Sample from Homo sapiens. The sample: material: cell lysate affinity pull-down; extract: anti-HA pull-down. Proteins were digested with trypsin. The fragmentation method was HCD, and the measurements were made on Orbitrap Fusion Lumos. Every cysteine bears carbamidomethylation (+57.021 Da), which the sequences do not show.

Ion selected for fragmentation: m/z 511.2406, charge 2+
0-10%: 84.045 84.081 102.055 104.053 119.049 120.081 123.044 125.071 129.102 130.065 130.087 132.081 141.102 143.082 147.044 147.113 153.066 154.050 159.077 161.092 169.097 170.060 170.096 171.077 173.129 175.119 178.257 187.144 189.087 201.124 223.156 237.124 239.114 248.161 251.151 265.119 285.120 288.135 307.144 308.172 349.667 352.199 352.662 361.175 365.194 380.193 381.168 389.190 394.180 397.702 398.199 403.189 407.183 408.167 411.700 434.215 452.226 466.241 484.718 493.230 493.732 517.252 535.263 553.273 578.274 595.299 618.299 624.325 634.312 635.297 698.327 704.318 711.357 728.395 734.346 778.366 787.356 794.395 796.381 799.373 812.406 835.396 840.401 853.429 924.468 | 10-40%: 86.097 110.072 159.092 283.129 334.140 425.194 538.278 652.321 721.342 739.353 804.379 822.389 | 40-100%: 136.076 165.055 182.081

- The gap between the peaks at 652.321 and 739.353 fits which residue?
  The separation is 87.032, consistent with serine (S) at residue mass 87.032.

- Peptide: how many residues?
  Residues: 9.

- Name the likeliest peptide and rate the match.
  WTHLGGSTY, 0.99

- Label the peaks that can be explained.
    86.097 imm. L/I
  110.072 imm. H
  136.076 imm. Y
  159.092 imm. W
  161.092 internal ST-CO
  171.077 internal ST-H2O
  182.081 y1
  189.087 internal ST
  223.156 internal HL-CO
  239.114 internal TH
  251.151 internal HL
  265.119 y2-H2O
  283.129 y2
  288.135 b2
  308.172 internal HLG
  352.199 internal THL
  361.175 b7-H2O^2
  365.194 internal HLGG
  407.183 b3-H2O
  411.700 b8-H2O^2
  425.194 b3
  538.278 b4
  595.299 b5
  624.325 a6
  634.312 b6-H2O
  652.321 b6
  711.357 a7
  721.342 b7-H2O
  734.346 y7
  739.353 b7
  812.406 a8
  822.389 b8-H2O
  835.396 y8
  840.401 b8

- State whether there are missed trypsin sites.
  Missed cleavages: none.

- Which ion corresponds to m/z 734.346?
  The signal at m/z 734.346 corresponds to y7, namely the last 7 residues (HLGGSTY), charge 1+.